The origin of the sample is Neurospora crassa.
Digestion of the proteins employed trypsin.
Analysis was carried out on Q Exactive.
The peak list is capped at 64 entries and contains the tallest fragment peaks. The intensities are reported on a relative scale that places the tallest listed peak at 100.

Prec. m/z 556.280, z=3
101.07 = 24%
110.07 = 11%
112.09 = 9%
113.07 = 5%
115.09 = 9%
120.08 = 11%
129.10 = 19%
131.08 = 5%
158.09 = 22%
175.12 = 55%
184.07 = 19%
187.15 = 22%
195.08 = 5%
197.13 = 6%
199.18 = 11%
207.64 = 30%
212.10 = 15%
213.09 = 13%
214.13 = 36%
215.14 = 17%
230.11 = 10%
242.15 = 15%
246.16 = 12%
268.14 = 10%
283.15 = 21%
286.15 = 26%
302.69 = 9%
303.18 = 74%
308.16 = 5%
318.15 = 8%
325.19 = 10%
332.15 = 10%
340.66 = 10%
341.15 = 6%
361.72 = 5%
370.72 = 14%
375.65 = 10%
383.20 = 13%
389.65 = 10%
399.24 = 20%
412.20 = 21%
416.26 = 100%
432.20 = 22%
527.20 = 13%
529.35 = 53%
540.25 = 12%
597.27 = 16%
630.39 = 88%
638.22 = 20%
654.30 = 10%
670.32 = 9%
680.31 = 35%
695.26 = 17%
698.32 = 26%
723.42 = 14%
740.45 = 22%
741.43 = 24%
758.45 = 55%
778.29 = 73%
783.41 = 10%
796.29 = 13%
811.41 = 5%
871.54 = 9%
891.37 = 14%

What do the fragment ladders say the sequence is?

A neutral mass of 1665.818 Da follows from the precursor at m/z 556.280 with charge 3+.

y ions in order from the C-terminus, measured from water plus a proton (19.018):
y1 175.12: +156.10 = R
y2 246.16: +71.04 = A
y3 303.18: +57.02 = G
y4 416.26: +113.08 = L/I
y5 529.35: +113.09 = L/I
y6 630.39: +101.04 = T
y7 758.45: +128.06 = Q
y8 871.54: +113.09 = L/I
Last y ion to MH+: 795.29 = residues not identified by this step

Beginning at a proton (1.007), read the b ions from the N-terminus:
b2 214.13: +213.12 = a mass that would fit G + R, or N + V
b? 638.22: +424.09 = residues not identified by this step
b? 695.26: +57.04 = G
b? 796.29: +101.03 = T

That gives [213.12][424.09]GTLQTLLGAR; these steps do not settle the rest. L is written for L/I.

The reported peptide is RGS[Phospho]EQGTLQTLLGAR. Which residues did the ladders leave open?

- RG: calculated 213.123, observed 213.12
- S[Phospho]EQ: calculated 424.100, observed 424.09
Peptide mass: 1665.820 Da (calculated).

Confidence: 99%
Matched peaks: y1 = 175.12; y2 = 246.16; y3 = 303.18; y4 = 416.26; y5 = 529.35; y6 = 630.39; y7 = 758.45; y8 = 871.54; b2 = 214.13; b5 = 638.22; b6 = 695.26; b7 = 796.29; y1-NH3 = 158.09; y3-NH3 = 286.15; y4-NH3 = 399.24; y7-H2O = 740.45; y7-NH3 = 741.43; y7-H2O 2+ = 370.72; b3-H3PO4 = 283.15; b4-H3PO4 = 412.20; b5-H3PO4 = 540.25; b6-H3PO4 = 597.27; b7-H3PO4 = 698.32; b7-H2O = 778.29; b7-H2O 2+ = 389.65; b8-H3PO4 = 811.41; b8-H2O = 891.37; int TL-CO = 187.15; int TL-H2O = 197.13; int QT-H2O = 212.10; int TL = 215.14; int QT = 230.11; int LQ = 242.15; Imm-Q = 101.07; Imm-R-NH3 = 112.09